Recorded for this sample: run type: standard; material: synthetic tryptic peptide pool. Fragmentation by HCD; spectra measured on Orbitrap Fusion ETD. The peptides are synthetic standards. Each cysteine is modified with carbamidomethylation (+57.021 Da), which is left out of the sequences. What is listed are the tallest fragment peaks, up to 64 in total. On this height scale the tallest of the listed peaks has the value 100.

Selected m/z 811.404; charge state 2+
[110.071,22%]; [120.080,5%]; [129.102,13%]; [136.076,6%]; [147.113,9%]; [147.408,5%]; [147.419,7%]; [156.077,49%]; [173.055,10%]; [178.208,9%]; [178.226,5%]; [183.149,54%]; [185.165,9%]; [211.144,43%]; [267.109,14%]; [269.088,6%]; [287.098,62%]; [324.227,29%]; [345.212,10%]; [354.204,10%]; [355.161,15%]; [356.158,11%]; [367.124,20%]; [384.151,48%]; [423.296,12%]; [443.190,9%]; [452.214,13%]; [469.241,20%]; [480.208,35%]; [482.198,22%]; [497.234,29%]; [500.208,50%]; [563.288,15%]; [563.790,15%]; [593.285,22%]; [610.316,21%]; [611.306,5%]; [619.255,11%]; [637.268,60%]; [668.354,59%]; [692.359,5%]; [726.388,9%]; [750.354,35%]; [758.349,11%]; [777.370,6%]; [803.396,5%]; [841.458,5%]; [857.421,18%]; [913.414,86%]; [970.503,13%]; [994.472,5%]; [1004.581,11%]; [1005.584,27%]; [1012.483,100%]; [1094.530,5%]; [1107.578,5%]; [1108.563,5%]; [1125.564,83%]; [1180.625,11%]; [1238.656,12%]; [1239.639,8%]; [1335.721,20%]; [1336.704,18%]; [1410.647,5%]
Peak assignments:
y9 1012.483
y8 913.414
y10 1125.564
b3 287.098
y6 637.268
y12(2+) 668.354
int(PI-28) 183.149
y5 500.208
y1 156.077
b4 384.151
int(PI) 211.144
b5-17 480.208
y7 750.354
int(PII) 324.227
b5 497.234
y5-18 482.198
H immonium 110.071
b6-17 593.285
b6 610.316
b4-17 367.124
a5 469.241
y10(2+)+i 563.790
y10(2+) 563.288
y2-18 267.109
y11 1238.656
int(PIIV) 423.296
y3 356.158
y6-18 619.255
b2 173.055
y4 443.190
y11+i 1239.639
b3-18 269.088
Y immonium 136.076
y9-18 994.472
b7-17 692.359
Matches:
1. DGNPIIVYLHGSAEH	confident
PTMs: none; Calculated monoisotopic mass: 1620.7896 Da; Termini: one end was not made by the enzyme; Stretches of unproven order: D1-G2, A13-E14